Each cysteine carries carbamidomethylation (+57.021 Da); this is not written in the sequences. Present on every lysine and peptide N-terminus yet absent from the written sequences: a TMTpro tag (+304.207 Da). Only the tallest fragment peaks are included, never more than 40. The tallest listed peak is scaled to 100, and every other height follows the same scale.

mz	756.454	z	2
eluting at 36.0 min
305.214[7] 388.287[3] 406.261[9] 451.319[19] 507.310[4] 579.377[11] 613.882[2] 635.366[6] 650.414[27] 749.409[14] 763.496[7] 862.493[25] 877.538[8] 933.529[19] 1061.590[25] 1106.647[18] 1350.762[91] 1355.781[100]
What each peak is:
451.319: y1
579.377: y2
650.414: y3
763.496: y4
877.538: y5
1106.647: y7
406.261: b1
507.310: b2
635.366: b3
749.409: b4
862.493: b5
933.529: b6
1061.590: b7
305.214: whole tag
Peptide call: TTQNLAQK (prob. 99%)
Intensity explained: 50%
Bonds covered: 7 of 7
Neutral mass: 1510.893 Da
Residues whose order the peaks leave open: none

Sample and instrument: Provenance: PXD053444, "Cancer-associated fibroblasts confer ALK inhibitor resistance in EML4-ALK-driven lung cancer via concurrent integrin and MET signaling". Sample: Homo sapiens. Urea lysis, reduction/alkylation, Lys-C digestion, TMTpro 16-plex labelling, pooling, high-pH reversed-phase fractionation into 24 concatenated fractions; nanoLC C18 120-min gradient, Q Exactive HF-X, top-20 DDA. Conditions of this sample: run type: fraction series; extract: whole proteome (no phospho-enrichment); tmt channels: vehicle (DMSO) or ALK inhibitor (AL1), monoculture or coculture with fibroblasts, 4 replicates each; fraction: 17.